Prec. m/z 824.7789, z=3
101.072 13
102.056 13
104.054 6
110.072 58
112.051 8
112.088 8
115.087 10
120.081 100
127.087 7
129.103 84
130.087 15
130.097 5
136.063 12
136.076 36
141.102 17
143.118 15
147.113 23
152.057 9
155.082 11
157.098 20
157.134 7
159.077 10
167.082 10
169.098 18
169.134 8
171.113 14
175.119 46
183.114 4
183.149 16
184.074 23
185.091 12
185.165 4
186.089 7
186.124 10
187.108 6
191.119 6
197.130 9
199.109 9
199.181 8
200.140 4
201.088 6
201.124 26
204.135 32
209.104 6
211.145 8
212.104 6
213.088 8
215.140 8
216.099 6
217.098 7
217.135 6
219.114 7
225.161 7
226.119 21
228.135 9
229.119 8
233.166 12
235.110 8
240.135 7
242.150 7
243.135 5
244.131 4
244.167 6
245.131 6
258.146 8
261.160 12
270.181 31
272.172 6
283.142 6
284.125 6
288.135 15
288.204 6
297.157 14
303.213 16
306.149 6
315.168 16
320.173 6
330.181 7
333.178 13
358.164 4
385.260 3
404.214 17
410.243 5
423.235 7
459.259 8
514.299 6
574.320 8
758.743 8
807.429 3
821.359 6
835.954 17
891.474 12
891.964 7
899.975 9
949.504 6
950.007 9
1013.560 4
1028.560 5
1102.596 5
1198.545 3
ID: GVIFSAVQGQGATSRPLGTAGLAEGK (0.99)
Formula: C107H178N32O35
Precursor error: +0.7 ppm
Intensity explained: 40%
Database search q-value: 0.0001
Species: Neurospora crassa
Observed mass: 2471.315 Da
Marked peaks: 101.072 imm(Q), 102.056 imm(E), 112.088 imm(R-NH3), 120.081 imm(F), 129.103 a(2), 130.087 y(1)-NH3, 147.113 y(1), 157.098 b(2), 186.124 y(2)-H2O, 187.108 y(2)-NH3, 204.135 y(2), 240.135 SAV-H2O internal, 242.150 AGL internal, 258.146 SAV internal, 270.181 b(3), 315.168 y(3)-H2O, 333.178 y(3), 404.214 y(4), 574.320 y(6), 807.429 y(17)++, 835.954 y(18)++, 891.474 y(19)-NH3++, 899.975 y(19)++, 949.504 y(20)++, 950.007 b(20)++, 1013.560 y(11), 1028.560 y(22)++

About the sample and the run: The origin of the sample is Neurospora crassa. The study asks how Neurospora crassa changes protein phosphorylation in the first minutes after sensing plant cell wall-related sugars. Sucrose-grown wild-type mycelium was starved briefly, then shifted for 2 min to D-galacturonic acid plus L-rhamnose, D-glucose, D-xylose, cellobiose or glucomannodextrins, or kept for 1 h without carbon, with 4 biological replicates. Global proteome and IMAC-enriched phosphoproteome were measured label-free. Proteins were proteolysed with trypsin. Data acquired on Q Exactive.